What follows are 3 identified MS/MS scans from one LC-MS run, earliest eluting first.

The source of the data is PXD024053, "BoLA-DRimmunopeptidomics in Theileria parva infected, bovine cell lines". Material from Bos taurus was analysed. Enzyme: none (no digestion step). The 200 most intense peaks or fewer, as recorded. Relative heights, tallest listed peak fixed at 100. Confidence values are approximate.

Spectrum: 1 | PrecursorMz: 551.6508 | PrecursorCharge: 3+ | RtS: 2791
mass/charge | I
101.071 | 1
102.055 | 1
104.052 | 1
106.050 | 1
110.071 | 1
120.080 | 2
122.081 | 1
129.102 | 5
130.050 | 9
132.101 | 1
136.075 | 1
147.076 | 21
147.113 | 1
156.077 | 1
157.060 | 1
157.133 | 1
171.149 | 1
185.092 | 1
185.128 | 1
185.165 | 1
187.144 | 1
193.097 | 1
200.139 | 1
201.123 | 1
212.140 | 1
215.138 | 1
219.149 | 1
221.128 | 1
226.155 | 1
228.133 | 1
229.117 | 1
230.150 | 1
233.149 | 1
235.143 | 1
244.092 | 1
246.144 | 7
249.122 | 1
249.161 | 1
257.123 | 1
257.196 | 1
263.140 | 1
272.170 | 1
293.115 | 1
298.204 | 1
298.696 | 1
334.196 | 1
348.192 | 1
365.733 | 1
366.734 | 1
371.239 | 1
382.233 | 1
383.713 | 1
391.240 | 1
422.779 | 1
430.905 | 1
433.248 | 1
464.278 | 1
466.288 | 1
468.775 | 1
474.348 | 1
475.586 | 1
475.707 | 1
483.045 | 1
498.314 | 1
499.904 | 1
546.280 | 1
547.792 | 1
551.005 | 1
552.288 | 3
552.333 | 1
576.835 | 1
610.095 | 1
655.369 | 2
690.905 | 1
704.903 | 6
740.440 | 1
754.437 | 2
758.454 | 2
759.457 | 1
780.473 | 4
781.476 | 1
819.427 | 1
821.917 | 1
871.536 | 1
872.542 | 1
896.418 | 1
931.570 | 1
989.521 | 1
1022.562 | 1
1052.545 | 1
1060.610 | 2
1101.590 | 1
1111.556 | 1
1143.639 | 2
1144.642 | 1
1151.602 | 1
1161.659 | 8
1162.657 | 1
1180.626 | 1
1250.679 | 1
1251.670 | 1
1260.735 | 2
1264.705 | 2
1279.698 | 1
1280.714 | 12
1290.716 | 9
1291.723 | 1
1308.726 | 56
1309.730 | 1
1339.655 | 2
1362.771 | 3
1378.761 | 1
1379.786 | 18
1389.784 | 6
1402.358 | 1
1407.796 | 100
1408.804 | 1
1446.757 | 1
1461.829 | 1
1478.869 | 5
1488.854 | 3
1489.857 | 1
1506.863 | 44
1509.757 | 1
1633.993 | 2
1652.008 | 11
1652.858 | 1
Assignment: KKEIRLYETFVVQ (confidence 99%)
Mods: none
Intensity explained: 74%
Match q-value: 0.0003
Stretches of unproven order: E3-Y7
Matched peaks: 101.071 immonium Q | 102.055 immonium E | 120.080 immonium F | 129.102 b2^2 | 130.050 y1-17 | 136.075 immonium Y | 147.076 y1 | 221.128 TF-28 internal | 228.133 y2-18 | 229.117 y2-17 | 246.144 y2 | 249.122 TF internal | 257.196 b2 | 293.115 YE internal | 348.192 TFV internal | 466.288 b7^2 | 931.570 b7 | 1060.610 b8 | 1143.639 b9-18 | 1144.642 b9-18+i | 1161.659 b9 | 1162.657 b9+i | 1250.679 y10-17 | 1290.716 b10-18 | 1291.723 b10-18+i | 1308.726 b10 | 1309.730 b10+i | 1389.784 b11-18 | 1407.796 b11 | 1408.804 b11+i | 1478.869 a12 | 1488.854 b12-18 | 1489.857 b12-18+i | 1506.863 b12
Another precursor seems to contribute: AGQLKFIIPSPKRPV/3 at m/z 551.01, with 215.138 y2 | 257.123 b3 | 371.239 y3 | 758.454 b7 | 780.473 y7 | 871.536 b8

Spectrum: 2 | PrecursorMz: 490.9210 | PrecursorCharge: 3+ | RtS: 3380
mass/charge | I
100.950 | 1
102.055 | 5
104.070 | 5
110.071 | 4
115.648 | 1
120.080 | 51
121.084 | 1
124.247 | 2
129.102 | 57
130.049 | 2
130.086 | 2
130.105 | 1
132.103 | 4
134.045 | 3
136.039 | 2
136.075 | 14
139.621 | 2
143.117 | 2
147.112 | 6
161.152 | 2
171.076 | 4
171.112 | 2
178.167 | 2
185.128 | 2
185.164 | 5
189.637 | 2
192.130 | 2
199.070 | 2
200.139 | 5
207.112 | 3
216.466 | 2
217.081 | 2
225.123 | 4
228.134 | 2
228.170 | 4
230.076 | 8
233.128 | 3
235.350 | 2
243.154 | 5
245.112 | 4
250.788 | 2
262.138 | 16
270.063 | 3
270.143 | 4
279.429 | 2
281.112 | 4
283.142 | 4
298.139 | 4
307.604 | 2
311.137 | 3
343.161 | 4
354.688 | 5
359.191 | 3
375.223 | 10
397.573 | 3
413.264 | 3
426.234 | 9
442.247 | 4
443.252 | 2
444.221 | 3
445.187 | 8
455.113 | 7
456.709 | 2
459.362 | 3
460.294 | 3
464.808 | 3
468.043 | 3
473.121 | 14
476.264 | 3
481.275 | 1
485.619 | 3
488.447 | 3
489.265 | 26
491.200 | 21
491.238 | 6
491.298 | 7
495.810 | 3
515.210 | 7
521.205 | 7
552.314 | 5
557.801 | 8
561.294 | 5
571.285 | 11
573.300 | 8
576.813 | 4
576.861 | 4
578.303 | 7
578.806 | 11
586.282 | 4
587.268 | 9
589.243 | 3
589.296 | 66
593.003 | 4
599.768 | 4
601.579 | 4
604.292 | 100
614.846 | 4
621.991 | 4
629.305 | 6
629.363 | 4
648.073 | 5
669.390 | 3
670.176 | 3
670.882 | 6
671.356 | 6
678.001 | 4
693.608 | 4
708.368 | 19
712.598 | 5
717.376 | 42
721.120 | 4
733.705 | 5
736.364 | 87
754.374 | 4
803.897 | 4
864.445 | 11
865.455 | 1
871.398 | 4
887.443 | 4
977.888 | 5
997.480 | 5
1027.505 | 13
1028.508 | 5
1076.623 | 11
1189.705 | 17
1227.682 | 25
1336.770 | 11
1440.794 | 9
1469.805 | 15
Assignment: ESVKYFLDNLDK (confidence 99%)
Mods: none
Intensity explained: 57%
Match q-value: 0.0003
Stretches of unproven order: none
Matched peaks: 102.055 a1 | 120.080 immonium F | 121.084 immonium F+i | 129.102 y1-18 | 130.086 y1-17 | 130.105 y1-18+i | 136.075 immonium Y | 147.112 y1 | 199.070 b2-18 | 200.139 NL-28 internal | 217.081 b2 | 228.134 NL internal | 228.170 VK internal | 230.076 DN internal | 245.112 y2-17 | 262.138 y2 | 283.142 YF-28 internal | 298.139 b3-18 | 311.137 YF internal | 343.161 LDN internal | 359.191 y6^2 | 375.223 y3 | 426.234 b4-18 | 489.265 y4 | 552.314 KYFL internal | 578.303 y9^2 | 586.282 y5-18 | 587.268 y5-17 | 589.296 b5-18 | 604.292 y5 | 671.356 y11^2 | 717.376 y6 | 736.364 b6-18 | 754.374 b6 | 864.445 y7 | 865.455 y7+i | 1027.505 y8 | 1028.508 y8+i

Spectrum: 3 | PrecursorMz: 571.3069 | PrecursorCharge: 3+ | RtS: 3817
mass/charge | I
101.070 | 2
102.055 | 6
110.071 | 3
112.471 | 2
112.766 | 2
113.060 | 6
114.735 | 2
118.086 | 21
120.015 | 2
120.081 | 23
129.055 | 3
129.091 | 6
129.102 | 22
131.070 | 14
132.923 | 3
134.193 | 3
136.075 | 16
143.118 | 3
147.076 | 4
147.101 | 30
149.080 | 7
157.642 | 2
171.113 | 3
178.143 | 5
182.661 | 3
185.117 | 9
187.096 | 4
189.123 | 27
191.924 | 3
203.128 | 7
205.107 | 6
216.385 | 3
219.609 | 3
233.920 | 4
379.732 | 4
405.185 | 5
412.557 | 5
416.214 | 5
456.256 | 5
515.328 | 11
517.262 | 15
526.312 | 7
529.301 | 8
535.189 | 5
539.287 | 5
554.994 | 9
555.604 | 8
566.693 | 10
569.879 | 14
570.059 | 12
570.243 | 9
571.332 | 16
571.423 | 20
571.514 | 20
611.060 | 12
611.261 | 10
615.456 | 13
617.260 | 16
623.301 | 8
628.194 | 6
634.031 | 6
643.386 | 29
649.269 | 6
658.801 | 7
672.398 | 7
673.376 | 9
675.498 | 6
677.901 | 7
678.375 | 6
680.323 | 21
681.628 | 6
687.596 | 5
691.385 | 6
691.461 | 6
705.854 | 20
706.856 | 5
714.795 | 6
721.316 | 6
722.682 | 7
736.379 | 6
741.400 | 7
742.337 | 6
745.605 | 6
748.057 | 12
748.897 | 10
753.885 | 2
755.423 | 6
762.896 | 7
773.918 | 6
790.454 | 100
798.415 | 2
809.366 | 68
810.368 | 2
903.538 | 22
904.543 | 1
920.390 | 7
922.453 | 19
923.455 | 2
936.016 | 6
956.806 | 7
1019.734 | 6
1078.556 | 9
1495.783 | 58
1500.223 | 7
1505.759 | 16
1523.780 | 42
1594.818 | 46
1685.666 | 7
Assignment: DAKTTYEIFQRGLAV (confidence 99%)
Mods: none
Intensity explained: 50%
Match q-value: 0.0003
Stretches of unproven order: D1-T4, R11-G12
Matched peaks: 101.070 immonium Q | 102.055 immonium E | 118.086 y1 | 120.081 immonium F | 136.075 immonium Y | 149.080 b3-18^2 | 171.113 y2-18 | 189.123 y2 | 405.185 b7^2 | 416.214 b4 | 515.328 y5 | 517.262 b5 | 643.386 y6 | 680.323 b6 | 705.854 b12^2 | 753.885 b13-17^2 | 790.454 y7 | 809.366 b7 | 810.368 b7+i | 903.538 y8 | 904.543 y8+i | 922.453 b8 | 923.455 b8+i | 1495.783 a13 | 1505.759 b13-18 | 1523.780 b13 | 1594.818 b14